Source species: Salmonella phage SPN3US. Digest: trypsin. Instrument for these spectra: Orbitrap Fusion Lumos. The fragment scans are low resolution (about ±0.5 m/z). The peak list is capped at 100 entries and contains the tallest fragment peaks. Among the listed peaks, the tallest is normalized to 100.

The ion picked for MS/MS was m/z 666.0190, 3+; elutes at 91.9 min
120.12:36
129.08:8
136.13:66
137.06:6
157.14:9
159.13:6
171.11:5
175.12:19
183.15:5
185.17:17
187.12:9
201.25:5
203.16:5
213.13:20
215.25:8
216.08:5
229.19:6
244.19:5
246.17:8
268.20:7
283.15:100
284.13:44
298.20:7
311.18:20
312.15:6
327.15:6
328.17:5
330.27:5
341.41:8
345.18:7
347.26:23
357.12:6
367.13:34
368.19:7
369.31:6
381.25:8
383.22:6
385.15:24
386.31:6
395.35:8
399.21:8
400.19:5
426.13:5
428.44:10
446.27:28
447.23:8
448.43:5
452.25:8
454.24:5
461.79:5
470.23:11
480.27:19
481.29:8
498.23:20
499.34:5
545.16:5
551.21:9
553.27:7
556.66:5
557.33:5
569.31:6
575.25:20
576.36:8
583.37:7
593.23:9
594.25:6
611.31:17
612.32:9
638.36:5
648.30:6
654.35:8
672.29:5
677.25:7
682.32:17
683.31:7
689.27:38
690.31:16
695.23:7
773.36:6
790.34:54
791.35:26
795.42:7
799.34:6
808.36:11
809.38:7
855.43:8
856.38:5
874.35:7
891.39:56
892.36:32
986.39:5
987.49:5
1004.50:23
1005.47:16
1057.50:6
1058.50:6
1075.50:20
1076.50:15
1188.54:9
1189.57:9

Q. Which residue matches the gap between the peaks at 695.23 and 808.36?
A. A difference of 113.13 is observed; it matches leucine or isoleucine (L/I), residue mass 113.08.

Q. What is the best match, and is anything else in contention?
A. YFPDATILALTTNEVTAR
Confidence in the match: 99%

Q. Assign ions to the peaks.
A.
mz,ion
175.12,y1
246.17,y2
347.26,y3
446.27,y4
575.25,y5
689.27,y6
345.18,y6(2+)
790.34,y7
891.39,y8
1004.50,y9
1075.50,y10
311.18,b2
695.23,b6
808.36,b7
553.27,b10(2+)
654.35,b12(2+)
157.14,y1-H2O
557.33,y5-H2O
672.29,y6-NH3
773.36,y7-NH3
874.35,y8-NH3
1057.50,y10-H2O
677.25,b6-H2O
283.15,a2
1188.54,y11 or b11-H2O
120.12,Imm-F
136.13,Imm-Y
447.23,y4 13C
576.36,y5 13C
690.31,y6 13C
791.35,y7 13C
809.38,b7 13C
892.36,y8 13C
1005.47,y9 13C
1076.50,y10 13C

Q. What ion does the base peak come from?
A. Peak at m/z 283.15, assigned a2: the first 2 residues (YF), charge 1+, minus CO.